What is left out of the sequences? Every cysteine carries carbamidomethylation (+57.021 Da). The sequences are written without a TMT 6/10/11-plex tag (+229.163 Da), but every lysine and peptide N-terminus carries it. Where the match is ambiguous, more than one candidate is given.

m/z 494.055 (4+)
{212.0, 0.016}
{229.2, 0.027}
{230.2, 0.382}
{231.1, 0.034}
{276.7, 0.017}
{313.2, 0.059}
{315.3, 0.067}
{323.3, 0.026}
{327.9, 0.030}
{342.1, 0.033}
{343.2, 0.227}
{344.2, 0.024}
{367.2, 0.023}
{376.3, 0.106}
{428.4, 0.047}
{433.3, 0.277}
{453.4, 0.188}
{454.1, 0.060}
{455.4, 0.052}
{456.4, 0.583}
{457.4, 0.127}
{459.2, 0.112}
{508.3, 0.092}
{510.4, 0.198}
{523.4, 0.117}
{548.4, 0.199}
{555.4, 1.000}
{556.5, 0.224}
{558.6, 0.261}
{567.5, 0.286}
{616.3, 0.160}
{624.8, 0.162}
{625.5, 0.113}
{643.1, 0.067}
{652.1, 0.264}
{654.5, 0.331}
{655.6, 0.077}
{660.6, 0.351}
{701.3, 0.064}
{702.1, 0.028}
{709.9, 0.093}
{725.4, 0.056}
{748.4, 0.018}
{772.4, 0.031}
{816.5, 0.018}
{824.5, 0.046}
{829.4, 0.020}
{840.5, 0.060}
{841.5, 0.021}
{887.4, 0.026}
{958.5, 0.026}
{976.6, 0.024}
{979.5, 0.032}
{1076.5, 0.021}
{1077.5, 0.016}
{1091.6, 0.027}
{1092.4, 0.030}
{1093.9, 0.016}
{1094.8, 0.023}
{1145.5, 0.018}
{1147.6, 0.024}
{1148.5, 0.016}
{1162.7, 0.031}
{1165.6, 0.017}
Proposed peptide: ILVVADNNKDGK 99%
Elemental formula: C79[13C]12H156N19[15N]3O25 | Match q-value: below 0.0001 | Taxon: Mus musculus | Neutral mass: 1972.191 Da | Residues the ladder does not order: none
Identified fragments:
  555.4 b(3)
  456.4 b(2)
  660.6 y(8)++
  654.5 b(4)
  567.5 y(6)++
  433.3 y(2)
  558.6 y(6)-H2O++
  343.2 b(1)
  556.5 b(3) M+1
  548.4 y(3)
  510.4 y(5)++
  453.4 y(4)++
  624.8 y(7)++
  616.3 y(7)-NH3++ or y(7)-H2O++
  457.4 b(2) M+1
  376.3 y(1)
  709.9 y(9)++
  655.6 b(4) M+1
  315.3 a(1)
  840.5 b(6)
  725.4 b(5)
  428.4 a(2)
  841.5 b(6) M+1

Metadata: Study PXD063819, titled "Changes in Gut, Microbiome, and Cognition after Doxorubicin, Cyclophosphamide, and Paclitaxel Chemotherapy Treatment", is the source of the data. Sample species: Mus musculus. Proteins were subjected to digestion with trypsin. MS used: Orbitrap Eclipse. Fragment tolerance: 0.5 m/z.